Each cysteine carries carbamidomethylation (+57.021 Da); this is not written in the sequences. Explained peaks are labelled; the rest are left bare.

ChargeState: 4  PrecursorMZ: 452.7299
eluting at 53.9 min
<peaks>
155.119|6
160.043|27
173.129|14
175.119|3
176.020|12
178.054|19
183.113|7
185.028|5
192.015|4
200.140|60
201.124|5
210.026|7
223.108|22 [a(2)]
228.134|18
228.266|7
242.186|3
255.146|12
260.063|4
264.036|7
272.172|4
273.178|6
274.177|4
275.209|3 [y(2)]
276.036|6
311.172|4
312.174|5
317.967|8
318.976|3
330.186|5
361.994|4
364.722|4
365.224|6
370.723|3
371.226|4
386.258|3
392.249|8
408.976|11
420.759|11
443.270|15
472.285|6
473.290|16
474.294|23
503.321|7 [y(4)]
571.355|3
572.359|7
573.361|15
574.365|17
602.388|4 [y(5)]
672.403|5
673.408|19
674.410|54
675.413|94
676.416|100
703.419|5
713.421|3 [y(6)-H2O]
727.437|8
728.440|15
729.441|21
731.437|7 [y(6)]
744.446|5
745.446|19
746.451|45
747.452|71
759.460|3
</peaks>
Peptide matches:
* SYM[+15.9949]NHDLTVEVDLKK | 0.90
Calculated mass: 1806.8822 Da | Bonds covered: 4 of 14 | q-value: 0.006 | Measured neutral mass: 1806.890 Da

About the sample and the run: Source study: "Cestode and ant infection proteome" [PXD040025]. Taxon: Temnothorax nylanderi. The study asks how the cestode Anomotaenia brevis changes its ant intermediate host Temnothorax nylanderi, which lives longer and changes behaviour and colour when infected. Haemolymph proteomes of infected ants and uninfected ants were compared to find parasite-secreted proteins and shifts in host proteins. Cleaved with trypsin. Acquired on Q Exactive HF with HCD.